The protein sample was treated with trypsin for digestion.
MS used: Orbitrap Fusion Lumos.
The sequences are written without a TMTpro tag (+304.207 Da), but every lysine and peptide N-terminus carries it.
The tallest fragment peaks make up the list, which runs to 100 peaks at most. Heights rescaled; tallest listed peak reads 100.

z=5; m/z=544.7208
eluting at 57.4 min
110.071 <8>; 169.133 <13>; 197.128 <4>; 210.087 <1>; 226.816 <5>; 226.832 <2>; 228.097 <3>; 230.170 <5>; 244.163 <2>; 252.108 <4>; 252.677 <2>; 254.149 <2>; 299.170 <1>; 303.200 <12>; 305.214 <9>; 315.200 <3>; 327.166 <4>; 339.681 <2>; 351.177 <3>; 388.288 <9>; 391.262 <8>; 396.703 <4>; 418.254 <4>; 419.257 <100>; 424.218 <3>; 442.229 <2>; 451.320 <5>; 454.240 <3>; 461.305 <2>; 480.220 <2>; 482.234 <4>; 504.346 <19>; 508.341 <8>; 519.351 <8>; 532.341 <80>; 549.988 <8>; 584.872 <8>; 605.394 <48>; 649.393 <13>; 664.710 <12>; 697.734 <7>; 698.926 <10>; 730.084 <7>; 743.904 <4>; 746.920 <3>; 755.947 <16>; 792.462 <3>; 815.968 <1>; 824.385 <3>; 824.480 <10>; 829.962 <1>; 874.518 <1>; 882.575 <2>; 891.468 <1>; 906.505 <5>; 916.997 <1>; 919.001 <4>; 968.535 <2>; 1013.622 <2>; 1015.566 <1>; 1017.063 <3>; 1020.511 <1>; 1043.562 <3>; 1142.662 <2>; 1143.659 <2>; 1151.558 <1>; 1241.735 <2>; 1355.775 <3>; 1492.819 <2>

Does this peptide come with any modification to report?
No modifications to list.

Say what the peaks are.
imm H at 110.071 | int. PV-CO at 169.133 | int. PV at 197.128 | int. HN at 252.108 | int. PVG at 254.149 | y3++ at 303.200 | whole tag at 305.214 | int. VHN at 351.177 | a1 at 391.262 | b1 at 419.257 | int. PVGST at 442.229 | y1 at 451.320 | int. HNVE at 480.220 | a2 at 504.346 | y2 at 508.341 | y4++ at 519.351 | b2 at 532.341 | y9+++ at 549.988 | y5++ at 584.872 | y3 at 605.394 | y6++ at 649.393 | y13+++ at 664.710 | y14+++ at 697.734 | y7++ at 698.926 | y15+++ at 730.084 | y8++ at 755.947 | int. VEMK at 792.462 | y9-NH3++ at 815.968 | y9++ at 824.480 | y16-NH3++ at 1142.662

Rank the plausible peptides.
1. NIPVGSTVHNVEMKPGK, high

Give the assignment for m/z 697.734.
The ion y14+++ accounts for m/z 697.734: the last 14 residues (VGSTVHNVEMKPGK), charge 3+.